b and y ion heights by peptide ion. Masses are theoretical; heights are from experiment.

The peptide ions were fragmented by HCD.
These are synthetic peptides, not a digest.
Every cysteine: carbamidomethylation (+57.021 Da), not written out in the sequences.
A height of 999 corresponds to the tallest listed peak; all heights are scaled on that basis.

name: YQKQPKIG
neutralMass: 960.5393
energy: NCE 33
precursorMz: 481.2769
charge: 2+
peaks:
  189.123: 310  # y2
  292.129: 569  # b2
  317.218: 120  # y3
  335.716: 70  # y6++
  387.219: 190  # b6++
  399.745: 80  # y7++
  414.271: 999  # y4
  420.224: 90  # b3
  443.761: 180  # b7++
  542.330: 120  # y5
  548.283: 500  # b4
  645.336: 40  # b5
  670.425: 689  # y6
  773.430: 70  # b6
  798.483: 100  # y7

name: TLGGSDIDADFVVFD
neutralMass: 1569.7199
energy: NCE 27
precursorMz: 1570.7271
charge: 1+
peaks:
  531.241: 140  # b6
  626.318: 290  # y5
  644.325: 230  # b7
  741.345: 90  # y6
  759.352: 310  # b8
  812.383: 300  # y7
  830.389: 230  # b9
  927.409: 250  # y8
  945.416: 629  # b10
  1092.484: 689  # b11
  1155.520: 190  # y10
  1191.553: 999  # b12
  1290.621: 729  # b13
  1356.595: 100  # y13
  1437.690: 230  # b14

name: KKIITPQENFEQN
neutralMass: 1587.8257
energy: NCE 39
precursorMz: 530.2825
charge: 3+
peaks:
  129.102: 450  # b2++
  133.061: 999  # y1
  242.186: 20  # b4++
  257.197: 120  # b2
  261.119: 60  # y2
  292.710: 10  # b5++
  341.237: 20  # b6++
  370.281: 110  # b3
  405.266: 50  # b7++
  469.787: 60  # b8++
  483.365: 130  # b4
  526.809: 110  # b9++
  584.413: 200  # b5
  600.343: 40  # b10++
  664.864: 20  # b11++
  681.466: 20  # b6
  809.524: 40  # b7
  938.567: 30  # b8
  1052.610: 60  # b9

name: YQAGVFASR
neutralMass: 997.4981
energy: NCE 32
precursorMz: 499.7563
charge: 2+
peaks:
  175.119: 60  # y1
  262.151: 20  # y2
  292.129: 250  # b2
  333.188: 40  # y3
  363.166: 30  # b3
  480.257: 170  # y4
  579.325: 40  # y5
  636.346: 290  # y6
  707.383: 999  # y7
  835.442: 60  # y8

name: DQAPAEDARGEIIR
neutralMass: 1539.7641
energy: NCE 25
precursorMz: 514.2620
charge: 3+
peaks:
  244.093: 300  # b2
  315.130: 100  # b3
  407.748: 70  # y7++
  465.262: 20  # y8++
  529.783: 10  # y9++
  565.302: 30  # y10++
  613.828: 999  # y11++
  649.347: 599  # y12++

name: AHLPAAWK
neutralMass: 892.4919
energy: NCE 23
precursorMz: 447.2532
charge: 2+
peaks:
  147.113: 100  # y1
  209.103: 919  # b2
  322.187: 699  # b3
  333.192: 80  # y2
  404.229: 40  # y3
  411.735: 410  # y7++
  475.266: 20  # y4
  490.277: 20  # b5
  561.314: 100  # b6
  572.319: 999  # y5
  685.403: 879  # y6
  747.394: 100  # b7

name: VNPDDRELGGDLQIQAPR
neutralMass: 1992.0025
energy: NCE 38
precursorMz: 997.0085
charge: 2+
peaks:
  175.119: 140  # y1
  214.119: 170  # b2
  272.172: 300  # y2
  343.209: 160  # y3
  471.267: 140  # y4
  584.352: 120  # y5
  584.765: 10  # b11++
  641.307: 10  # b12++
  697.326: 90  # b6
  705.336: 30  # b13++
  712.410: 80  # y6
  726.900: 769  # y13++
  784.413: 999  # y14++
  825.494: 799  # y7
  826.369: 30  # b7
  890.453: 170  # y16++
  939.453: 100  # b8
  940.521: 50  # y8
  947.474: 40  # y17++
  1053.496: 10  # b10
  1054.564: 440  # y10
  1167.648: 250  # y11
  1168.523: 440  # b11
  1281.607: 80  # b12
  1296.691: 180  # y12
  1409.666: 110  # b13
  1522.750: 30  # b14
  1650.808: 20  # b15

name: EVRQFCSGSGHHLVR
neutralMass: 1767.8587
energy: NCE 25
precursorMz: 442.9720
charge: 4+
peaks:
  175.119: 70  # y1
  229.118: 10  # b2
  262.669: 60  # y4++
  274.187: 40  # y2
  317.170: 20  # y9+++
  331.198: 50  # y5++
  359.709: 40  # y6++
  370.514: 40  # y10+++
  387.271: 70  # y3
  403.225: 110  # y7++
  419.537: 20  # y11+++
  431.736: 350  # y8++
  475.252: 999  # y9++
  513.278: 40  # b4
  514.257: 220  # y13+++
  524.330: 140  # y4
  547.279: 30  # y14+++
  555.267: 240  # y10++
  628.801: 20  # y11++
  660.346: 50  # b5
  661.389: 10  # y5
  718.411: 20  # y6

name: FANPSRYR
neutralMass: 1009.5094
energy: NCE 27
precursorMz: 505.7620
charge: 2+
peaks:
  175.119: 999  # y1
  219.113: 951  # b2
  333.156: 530  # b3
  338.182: 169  # y2
  339.688: 770  # y5++
  396.709: 855  # y6++
  432.228: 445  # y7++
  673.342: 241  # b6
  678.368: 614  # y5
  792.411: 193  # y6
  836.405: 361  # b7

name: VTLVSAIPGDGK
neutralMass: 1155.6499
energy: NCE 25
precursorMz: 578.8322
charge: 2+
peaks:
  201.123: 240  # b2
  204.134: 40  # y2
  314.207: 280  # b3
  376.183: 20  # y4
  413.276: 170  # b4
  422.232: 20  # y9++
  473.235: 789  # y5
  478.774: 70  # y10++
  500.308: 30  # b5
  529.298: 30  # y11++
  571.345: 80  # b6
  586.320: 170  # y6
  657.357: 210  # y7
  684.429: 50  # b7
  744.389: 999  # y8
  843.457: 400  # y9
  956.541: 240  # y10
  1057.589: 40  # y11

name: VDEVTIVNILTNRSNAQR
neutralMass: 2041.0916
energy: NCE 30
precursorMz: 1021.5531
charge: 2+
peaks:
  175.119: 130  # y1
  215.103: 30  # b2
  303.178: 20  # y2
  344.145: 120  # b3
  374.215: 20  # y3
  443.214: 40  # b4
  488.258: 20  # y4
  544.261: 50  # b5
  575.290: 50  # y5
  643.850: 20  # y11++
  657.345: 50  # b6
  693.384: 40  # y12++
  749.926: 40  # y13++
  756.414: 20  # b7
  800.450: 30  # y14++
  849.984: 170  # y15++
  870.457: 20  # b8
  914.505: 999  # y16++
  946.481: 10  # y8
  972.019: 10  # y17++
  983.541: 30  # b9
  1059.565: 20  # y9
  1286.692: 20  # y11
  1385.761: 20  # y12
  1867.987: 30  # b17

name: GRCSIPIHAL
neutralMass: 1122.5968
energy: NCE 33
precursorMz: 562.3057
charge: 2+
peaks:
  132.102: 40  # y1
  203.139: 20  # y2
  336.168: 130  # b6++
  340.198: 180  # y3
  392.710: 10  # b7++
  461.240: 320  # b8++
  496.758: 110  # b9++
  550.335: 50  # y5
  574.277: 190  # b5
  671.329: 40  # b6
  784.413: 999  # b7
  921.472: 30  # b8

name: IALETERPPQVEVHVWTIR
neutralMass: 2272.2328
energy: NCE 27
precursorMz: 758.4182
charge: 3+
peaks:
  175.119: 48  # y1
  185.128: 571  # b2
  298.213: 143  # b3
  406.232: 190  # y6++
  427.255: 95  # b4
  455.767: 143  # y7++
  568.309: 48  # b10++
  575.330: 190  # y4
  674.398: 190  # y5
  682.378: 143  # y11++
  730.904: 190  # y12++
  731.899: 48  # b13++
  800.428: 190  # b14++
  808.955: 95  # y13++
  811.457: 238  # y6
  813.446: 143  # b7
  849.962: 95  # b15++
  873.476: 190  # y14++
  910.526: 95  # y7
  924.000: 666  # y15++
  988.521: 856  # y16++
  1039.568: 95  # y8
  1045.063: 999  # y17++
  1080.582: 571  # y18++
  1363.748: 95  # y11
  1462.790: 48  # b13

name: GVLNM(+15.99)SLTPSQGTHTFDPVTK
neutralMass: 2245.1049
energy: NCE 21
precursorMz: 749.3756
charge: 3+
peaks:
  157.097: 111  # b2
  270.181: 167  # b3
  384.224: 111  # b4
  444.282: 333  # y4
  531.260: 167  # b5
  618.292: 55  # b6
  707.852: 999  # y13++
  731.376: 167  # b7
  758.376: 944  # y14++
  814.918: 333  # y15++
  832.423: 111  # b8
  858.434: 721  # y16++
  901.923: 111  # b17++
  931.951: 389  # y17++
  988.973: 389  # y18++
  1045.531: 111  # y9